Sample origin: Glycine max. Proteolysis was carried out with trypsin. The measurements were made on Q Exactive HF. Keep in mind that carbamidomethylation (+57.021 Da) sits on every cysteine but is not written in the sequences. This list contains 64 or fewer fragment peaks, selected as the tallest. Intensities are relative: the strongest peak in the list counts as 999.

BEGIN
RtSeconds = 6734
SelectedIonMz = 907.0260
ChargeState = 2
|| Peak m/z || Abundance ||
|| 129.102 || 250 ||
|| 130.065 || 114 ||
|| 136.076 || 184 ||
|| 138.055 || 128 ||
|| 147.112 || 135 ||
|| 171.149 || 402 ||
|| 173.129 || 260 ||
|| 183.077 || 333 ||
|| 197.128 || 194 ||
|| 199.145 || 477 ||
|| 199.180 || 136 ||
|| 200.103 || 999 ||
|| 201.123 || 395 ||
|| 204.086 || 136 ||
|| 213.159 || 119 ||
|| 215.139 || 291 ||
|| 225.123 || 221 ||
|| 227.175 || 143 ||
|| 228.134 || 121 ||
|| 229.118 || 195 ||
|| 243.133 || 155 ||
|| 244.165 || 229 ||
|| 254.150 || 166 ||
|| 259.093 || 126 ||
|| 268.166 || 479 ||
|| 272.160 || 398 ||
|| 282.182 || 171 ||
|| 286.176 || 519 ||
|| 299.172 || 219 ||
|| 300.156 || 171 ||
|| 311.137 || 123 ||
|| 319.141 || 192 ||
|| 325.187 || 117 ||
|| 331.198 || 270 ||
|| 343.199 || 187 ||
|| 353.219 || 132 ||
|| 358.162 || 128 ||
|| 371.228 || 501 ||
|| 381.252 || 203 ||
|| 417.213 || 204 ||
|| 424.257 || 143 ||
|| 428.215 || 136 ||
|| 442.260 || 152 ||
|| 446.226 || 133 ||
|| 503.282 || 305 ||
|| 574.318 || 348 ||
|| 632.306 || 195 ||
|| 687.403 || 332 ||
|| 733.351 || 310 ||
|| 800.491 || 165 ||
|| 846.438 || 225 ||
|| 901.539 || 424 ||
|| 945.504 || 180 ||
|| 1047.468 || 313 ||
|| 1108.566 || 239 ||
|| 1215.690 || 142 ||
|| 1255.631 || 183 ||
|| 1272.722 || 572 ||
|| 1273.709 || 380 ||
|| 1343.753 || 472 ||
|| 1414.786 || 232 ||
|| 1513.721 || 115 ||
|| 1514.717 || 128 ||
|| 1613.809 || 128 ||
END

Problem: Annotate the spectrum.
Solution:
y1+	147.112
y4+	503.282
y5+	574.318
y6+	687.403
y7+	800.491
y8+	901.539
y11+	1215.690
y12+	1272.722
y13+	1343.753
y14+	1414.786
b2+	199.145
b3+	286.176
y1-H2O+	129.102
y3-NH3+	371.228
b3-H2O+	268.166
b4-H2O+	381.252
a2+	171.149
internal-SLA-H2O	254.150
internal-SLA	272.160
internal-LAD	300.156
internal-SLAA	343.199

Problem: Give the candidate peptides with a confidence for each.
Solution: VVSLAAGSNITLLADQIK [99%]
Apparently also in the isolation window: AQVEEFYVITWDSPK (2+), giving b2+ 200.103, y2+ 244.165, b3+ 299.172, y3+ 331.198, b4+ 428.215, y4+ 446.226, y5+ 632.306, y6+ 733.351, y7+ 846.438, y8+ 945.504, y9+ 1108.566, y10+ 1255.631, y12+ 1513.721